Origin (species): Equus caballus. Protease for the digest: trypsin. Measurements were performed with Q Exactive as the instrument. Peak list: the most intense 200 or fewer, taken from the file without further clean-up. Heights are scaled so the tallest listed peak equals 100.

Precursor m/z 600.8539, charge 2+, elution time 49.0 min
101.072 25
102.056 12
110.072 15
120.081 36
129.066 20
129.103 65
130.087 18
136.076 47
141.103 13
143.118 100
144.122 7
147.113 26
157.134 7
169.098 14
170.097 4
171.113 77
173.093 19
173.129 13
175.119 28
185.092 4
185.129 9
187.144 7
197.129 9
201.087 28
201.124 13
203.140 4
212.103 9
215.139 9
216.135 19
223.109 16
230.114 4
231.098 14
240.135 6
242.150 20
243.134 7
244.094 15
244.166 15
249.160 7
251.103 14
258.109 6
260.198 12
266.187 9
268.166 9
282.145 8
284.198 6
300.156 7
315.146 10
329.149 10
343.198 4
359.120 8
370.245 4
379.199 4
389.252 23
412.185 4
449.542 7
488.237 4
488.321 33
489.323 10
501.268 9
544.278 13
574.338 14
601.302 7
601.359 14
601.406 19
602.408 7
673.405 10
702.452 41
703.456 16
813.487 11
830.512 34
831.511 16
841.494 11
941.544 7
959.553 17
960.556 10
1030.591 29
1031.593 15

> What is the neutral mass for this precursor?
Using (m/z − 1.00728) × 2, the mass is 1199.693 Da.

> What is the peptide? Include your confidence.
GIAEQTIVTLR [secure, 99%]

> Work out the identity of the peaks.
mz,ion
101.072,Imm-Q
102.056,Imm-E
143.118,a2+
144.122,a2+ isotope
171.113,b2+
175.119,y1+
242.150,b3+
329.149,int AEQ
343.198,int QTI
389.252,y3+
488.321,y4+
489.323,y4+ isotope
702.452,y6+
703.456,y6+ isotope
813.487,y7-NH3+
830.512,y7+
831.511,y7+ isotope
941.544,y8-H2O+
959.553,y8+
960.556,y8+ isotope
1030.591,y9+
1031.593,y9+ isotope
Likely interfering peptide: AGDDPAVWQLK, charge 2, m/z 600.31; its peaks: b2+ 129.066, y1+ 147.113, b3+ 244.094, y2+ 260.198, b4+ 359.120, y4+ 574.338, y5+ 673.405, y7+ 841.494